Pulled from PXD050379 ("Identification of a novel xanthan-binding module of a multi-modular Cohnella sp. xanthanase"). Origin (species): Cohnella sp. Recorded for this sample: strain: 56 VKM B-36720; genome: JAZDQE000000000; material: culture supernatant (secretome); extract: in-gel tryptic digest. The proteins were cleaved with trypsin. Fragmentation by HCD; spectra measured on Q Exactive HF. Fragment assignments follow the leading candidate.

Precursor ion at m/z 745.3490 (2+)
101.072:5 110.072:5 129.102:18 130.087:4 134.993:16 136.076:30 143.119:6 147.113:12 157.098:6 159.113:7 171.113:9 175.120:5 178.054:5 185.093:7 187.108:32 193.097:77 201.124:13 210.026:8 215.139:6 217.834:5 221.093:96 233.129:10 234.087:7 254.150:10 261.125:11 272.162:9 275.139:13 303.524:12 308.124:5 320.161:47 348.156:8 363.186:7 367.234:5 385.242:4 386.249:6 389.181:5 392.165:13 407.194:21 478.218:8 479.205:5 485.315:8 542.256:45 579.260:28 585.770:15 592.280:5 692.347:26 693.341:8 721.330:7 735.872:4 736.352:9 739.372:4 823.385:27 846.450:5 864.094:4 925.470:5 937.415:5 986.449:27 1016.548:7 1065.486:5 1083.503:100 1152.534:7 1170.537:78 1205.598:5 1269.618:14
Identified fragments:
ion	m/z
y1 +K	147.113
y3 +TD	363.186
y4 +D	478.218
y5 +T	579.260
y6 +I	692.347
y7 +M	823.385
y8 +Y	986.449
y9 +P	1083.503
y9(2+)	542.256
y10 +S	1170.537
y10(2+)	585.770
b2 +GY	221.093
b3 +V	320.161
b4 +S	407.194
y1-18	129.102
y1-17	130.087
y9-18	1065.486
y10-18	1152.534
b4-18	389.181
a2	193.097
int. SP-28	157.098
int. VS-28	159.113
int. SP	185.093
int. VS	187.108
int. IT	215.139
int. PY-28	233.129
int. PY	261.125
int. SPY	348.156
int. PYM	392.165
Imm-Y	136.076
Assignment: GYVSPYMITDTDK
Certainty: 99%
Modified residues: none
Chemical formula: C66H100N14O23S
Error: +1.9 ppm
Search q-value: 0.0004
Precursor neutral mass: 1488.683 Da
Order not shown by the fragments: G1-Y2, T11-D12